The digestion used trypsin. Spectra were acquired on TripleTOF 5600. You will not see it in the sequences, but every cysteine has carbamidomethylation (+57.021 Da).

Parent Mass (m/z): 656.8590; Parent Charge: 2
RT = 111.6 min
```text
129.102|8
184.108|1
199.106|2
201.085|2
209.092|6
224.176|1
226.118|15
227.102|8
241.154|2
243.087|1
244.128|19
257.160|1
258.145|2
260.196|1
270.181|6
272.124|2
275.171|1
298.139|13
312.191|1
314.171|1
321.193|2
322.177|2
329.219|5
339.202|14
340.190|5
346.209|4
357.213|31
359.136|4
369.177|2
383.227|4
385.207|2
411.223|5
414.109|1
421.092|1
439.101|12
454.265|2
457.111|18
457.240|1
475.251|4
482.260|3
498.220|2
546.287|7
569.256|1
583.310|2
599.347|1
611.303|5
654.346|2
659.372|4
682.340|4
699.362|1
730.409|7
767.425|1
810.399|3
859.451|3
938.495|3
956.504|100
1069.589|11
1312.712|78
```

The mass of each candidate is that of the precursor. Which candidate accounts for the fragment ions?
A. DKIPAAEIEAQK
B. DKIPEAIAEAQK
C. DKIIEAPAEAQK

Final answer: B, DKIPEAIAEAQK. b and y ions that find a matching peak: 10 for A, 16 for B and 11 for C.

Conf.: 99%
Annotation: 275.17: y(2) | 346.21: y(3) | 475.25: y(4) | 546.29: y(5) | 659.37: y(6) | 730.41: y(7) | 859.45: y(8) | 956.50: y(9) | 1069.59: y(10) | 599.35: y(11)²⁺ | 244.13: b(2) | 357.21: b(3) | 454.27: b(4) | 583.31: b(5) | 654.35: b(6) | 767.43: b(7) | 129.10: y(1)-H2O | 257.16: y(2)-H2O | 258.15: y(2)-NH3 | 457.24: y(4)-H2O | 938.50: y(9)-H2O | 226.12: b(2)-H2O | 227.10: b(2)-NH3 | 339.20: b(3)-H2O | 340.19: b(3)-NH3 | 411.22: b(8)-NH3²⁺ | 329.22: a(3) | 1312.71: parent | 201.09: internal EA | 272.12: internal AEA | 298.14: internal PEA | 314.17: internal EAI | 385.21: internal EAIA | 482.26: internal PEAIA | 611.30: internal PEAIAE